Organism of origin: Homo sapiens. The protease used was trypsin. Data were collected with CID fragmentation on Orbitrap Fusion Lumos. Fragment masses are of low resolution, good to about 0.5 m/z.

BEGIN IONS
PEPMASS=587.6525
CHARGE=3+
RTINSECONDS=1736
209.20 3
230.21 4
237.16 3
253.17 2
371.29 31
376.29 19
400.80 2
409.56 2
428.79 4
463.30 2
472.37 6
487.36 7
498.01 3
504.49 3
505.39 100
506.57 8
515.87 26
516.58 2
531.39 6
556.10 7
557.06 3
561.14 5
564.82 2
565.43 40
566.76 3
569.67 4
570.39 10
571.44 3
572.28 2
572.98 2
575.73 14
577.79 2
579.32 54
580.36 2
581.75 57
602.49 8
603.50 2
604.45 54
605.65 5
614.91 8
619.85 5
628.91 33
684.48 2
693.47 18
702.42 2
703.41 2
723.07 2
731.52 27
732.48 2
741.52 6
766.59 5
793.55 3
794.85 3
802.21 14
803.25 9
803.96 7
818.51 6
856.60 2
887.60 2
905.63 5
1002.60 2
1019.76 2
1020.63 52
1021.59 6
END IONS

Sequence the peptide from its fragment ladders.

The precursor m/z of 587.6525 at charge 3+ translates to a neutral mass of 1759.936 Da.

The y ions, taken from the C-terminus, build up from water plus a proton (19.018):
y1 376.29: +357.27 = K(+229.16)
y2 505.39: +129.10 = E
y3 604.45: +99.06 = V
y4 741.52: +137.07 = H
y5 856.60: +115.08 = D
How far from the last y ion to MH+? 904.34 = an unresolved gap

From a start of one proton (1.007), the b ions read from the N-terminal end:
b ion 531.39: +530.38 = possibly D + W, after taking off the terminal +229.16 (order not shown)
b ion 602.49: +71.10 = A
b ion 731.52: +129.03 = E
b ion 818.51: +86.99 = S
b ion 905.63: +87.12 = S
b ion 1020.63: +115.00 = D

Partial sequence: [530.38]AESSDHVEK[+229.1629].

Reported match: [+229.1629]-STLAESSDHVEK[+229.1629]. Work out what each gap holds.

530.38 = [+229.1629]-STL (calculated 530.327)
Total: 1759.936 Da calculated, 1759.936 Da from the precursor.

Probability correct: 0.99
What each peak is:
ion	m/z
y2	505.39
precursor-H2O³⁺	581.75
b9²⁺	579.32
y3	604.45
b8	1020.63
b10²⁺	628.91
y4²⁺	371.29
b5	731.52
y7²⁺	515.87
y1	376.29
b11²⁺	693.47
b9-H2O²⁺	570.39
b4	602.49
y2 M+1	506.57
y2-H2O	487.36
b8 M+1	1021.59
y4	741.52
b6	818.51
y6²⁺	472.37
b3	531.39
b7	905.63
y5²⁺	428.79
y5	856.60
y11²⁺	723.07
b4 M+1	603.50
b5 M+1	732.48